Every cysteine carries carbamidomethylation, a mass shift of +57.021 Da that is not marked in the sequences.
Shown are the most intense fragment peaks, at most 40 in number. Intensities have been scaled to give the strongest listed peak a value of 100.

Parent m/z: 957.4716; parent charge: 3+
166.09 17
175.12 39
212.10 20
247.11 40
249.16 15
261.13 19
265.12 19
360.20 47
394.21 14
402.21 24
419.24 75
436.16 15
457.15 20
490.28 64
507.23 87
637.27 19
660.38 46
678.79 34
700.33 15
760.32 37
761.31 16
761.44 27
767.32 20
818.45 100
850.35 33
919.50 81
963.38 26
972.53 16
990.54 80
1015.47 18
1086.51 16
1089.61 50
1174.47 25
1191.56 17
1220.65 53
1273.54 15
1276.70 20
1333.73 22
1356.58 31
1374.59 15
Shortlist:
- VMLMPEDDPNMTYIMVATGTGIAPFR, probability 90%
Chemical formula: C126H200N30O38S4 | Share of listed intensity explained: 53% | Bond coverage: 10 of 25 | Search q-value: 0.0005 | Precursor neutral mass: 2869.393 Da
Marked peaks:
166.09 17 none
175.12 39 y1
212.10 20 int PN
247.11 40 none
249.16 15 none
261.13 19 none
265.12 19 int TY
360.20 47 none
394.21 14 none
402.21 24 y3-NH3
419.24 75 y3
436.16 15 none
457.15 20 int PEDD
490.28 64 y4
507.23 87 none
637.27 19 none
660.38 46 y6
678.79 34 none
700.33 15 none
760.32 37 none
761.31 16 none
761.44 27 none
767.32 20 none
818.45 100 y8
850.35 33 none
919.50 81 y9
963.38 26 none
972.53 16 y10-H2O
990.54 80 y10
1015.47 18 none
1086.51 16 none
1089.61 50 y11
1174.47 25 none
1191.56 17 none
1220.65 53 y12
1273.54 15 none
1276.70 20 none
1333.73 22 y13
1356.58 31 none
1374.59 15 none

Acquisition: The protease used was trypsin. What were the spectra measured on? Q Exactive.